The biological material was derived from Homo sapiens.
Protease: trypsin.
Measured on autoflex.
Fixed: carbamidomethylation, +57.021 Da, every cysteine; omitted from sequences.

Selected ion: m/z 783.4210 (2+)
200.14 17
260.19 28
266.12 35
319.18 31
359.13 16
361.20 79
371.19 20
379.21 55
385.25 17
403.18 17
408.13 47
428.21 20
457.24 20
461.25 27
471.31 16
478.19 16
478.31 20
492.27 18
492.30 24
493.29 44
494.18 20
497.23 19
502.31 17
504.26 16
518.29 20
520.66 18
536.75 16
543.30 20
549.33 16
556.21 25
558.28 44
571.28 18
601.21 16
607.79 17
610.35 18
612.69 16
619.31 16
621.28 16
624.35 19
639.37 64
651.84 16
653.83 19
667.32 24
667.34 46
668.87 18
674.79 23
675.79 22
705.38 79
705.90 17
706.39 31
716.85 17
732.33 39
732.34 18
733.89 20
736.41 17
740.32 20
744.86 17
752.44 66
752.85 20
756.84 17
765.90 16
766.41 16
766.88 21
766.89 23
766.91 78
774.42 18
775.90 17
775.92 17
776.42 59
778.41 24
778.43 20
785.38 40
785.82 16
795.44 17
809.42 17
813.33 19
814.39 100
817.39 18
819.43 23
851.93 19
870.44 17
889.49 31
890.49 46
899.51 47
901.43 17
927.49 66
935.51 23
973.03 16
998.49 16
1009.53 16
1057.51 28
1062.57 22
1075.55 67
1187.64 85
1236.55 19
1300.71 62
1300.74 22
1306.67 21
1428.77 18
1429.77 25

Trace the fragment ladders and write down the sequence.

The precursor at m/z 783.4210, charge 2+, has a neutral mass of 1564.827 Da.

y series from the C-terminal end, starting value H2O + H+ (19.018):
y2 260.19: +241.17 = tentatively K + L/I, order unknown
y4 504.26: +244.07 = tentatively D + E, or M(+15.99) + P, order unknown
y5 667.34: +163.08 = Y
y6 814.39: +147.05 = F
y7 927.49: +113.10 = L/I
y9 1187.64: +260.15 = tentatively F + L/I, order unknown
y10 1300.71: +113.07 = L/I
y11 1428.77: +128.06 = Q
What is left from the last y ion to MH+: 137.06 = H

The b series is read from the N-terminus and starts from a proton (1.007):
b2 266.12: +265.11 = tentatively H + Q, order unknown
b3 379.21: +113.09 = L/I
b4 492.30: +113.09 = L/I
b5 639.37: +147.07 = F
b6 752.44: +113.07 = L/I
b7 899.51: +147.07 = F
b8 1062.57: +163.06 = Y

Combined: HQLLFLFY{244.07}{241.17}. These steps give only the mass of each gap. Read L as L or I.

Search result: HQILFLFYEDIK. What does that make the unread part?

ED weighs 244.070, for the gap of 244.07.
IK weighs 241.179, for the gap of 241.17.
Peptide mass: 1564.829 Da (calculated).

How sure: very strong
Ions assigned:
260.19 → y2
504.26 → y4
667.34 → y5
814.39 → y6
927.49 → y7
1187.64 → y9
1300.71 → y10
1428.77 → y11
266.12 → b2
379.21 → b3
492.30 → b4
639.37 → b5
752.44 → b6
899.51 → b7
1062.57 → b8
1306.67 → b10
653.83 → b10(2+)
1057.51 → y8-17
705.90 → y11-18(2+)
706.39 → y11-17(2+)
361.20 → b3-18
774.42 → prec-18(2+)
1429.77 → y11 isotope